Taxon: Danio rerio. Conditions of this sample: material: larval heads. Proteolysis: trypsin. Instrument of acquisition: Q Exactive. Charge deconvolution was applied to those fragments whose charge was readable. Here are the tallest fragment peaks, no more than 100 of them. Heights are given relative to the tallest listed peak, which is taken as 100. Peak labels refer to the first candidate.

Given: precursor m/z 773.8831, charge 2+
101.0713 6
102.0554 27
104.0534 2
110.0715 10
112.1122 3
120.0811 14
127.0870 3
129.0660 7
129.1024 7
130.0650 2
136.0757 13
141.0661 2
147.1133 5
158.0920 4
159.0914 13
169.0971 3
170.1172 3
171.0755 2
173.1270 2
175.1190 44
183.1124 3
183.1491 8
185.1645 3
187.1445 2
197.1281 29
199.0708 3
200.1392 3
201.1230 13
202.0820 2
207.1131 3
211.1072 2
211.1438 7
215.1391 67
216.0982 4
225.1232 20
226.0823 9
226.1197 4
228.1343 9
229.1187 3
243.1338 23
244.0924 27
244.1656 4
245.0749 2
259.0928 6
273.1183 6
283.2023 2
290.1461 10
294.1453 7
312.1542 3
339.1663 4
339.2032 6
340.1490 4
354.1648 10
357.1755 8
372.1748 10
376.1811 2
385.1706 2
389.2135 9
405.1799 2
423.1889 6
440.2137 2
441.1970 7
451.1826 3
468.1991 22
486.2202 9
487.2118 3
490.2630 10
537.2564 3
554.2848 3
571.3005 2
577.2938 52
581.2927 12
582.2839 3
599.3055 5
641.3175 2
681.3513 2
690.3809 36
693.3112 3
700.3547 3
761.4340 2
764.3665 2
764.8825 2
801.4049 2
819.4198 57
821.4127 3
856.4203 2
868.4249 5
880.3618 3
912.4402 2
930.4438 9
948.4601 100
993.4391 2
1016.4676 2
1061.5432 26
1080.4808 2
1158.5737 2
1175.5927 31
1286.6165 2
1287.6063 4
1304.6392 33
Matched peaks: 175.1190 = y1, 290.1461 = y2, 389.2135 = y3, 490.2630 = y4, 577.2938 = y5, 690.3809 = y6, 819.4198 = y7, 948.4601 = y8, 1061.5432 = y9, 1175.5927 = y10, 1304.6392 = y11, 243.1338 = b2, 372.1748 = b3, 486.2202 = b4, 599.3055 = b5, 158.0920 = y1-NH3, 273.1183 = y2-NH3, 801.4049 = y7-H2O, 930.4438 = y8-H2O, 1286.6165 = y11-H2O, 1287.6063 = y11-NH3, 700.3547 = y12-H2O^2+, 225.1232 = b2-H2O, 354.1648 = b3-H2O, 581.2927 = b5-H2O, 582.2839 = b5-NH3, 102.0554 = a1, 215.1391 = a2, 764.8825 = p-H2O^2+, 173.1270 = internal-IS-CO, 183.1124 = internal-IS-H2O, 200.1392 = internal-NL-CO, 201.1230 = internal-IS, 216.0982 = internal-EN-CO, 226.0823 = internal-EN-H2O, 228.1343 = internal-NL, 244.0924 = internal-EN, 259.0928 = internal-EE, 339.1663 = internal-IEN-H2O, 357.1755 = internal-IEN
Potential peptides: {"EIENLEEISTVDR": 0.99}
Chemical formula: C64H107N17O27
Calculated monoisotopic mass: 1545.7522 Da
Error: -0.4 ppm
Cleavages seen: 11 of 12
Protein: Endoplasmic reticulum protein 44 (erp44, Q6P3G9)
Residues: 146-158
Organism: Danio rerio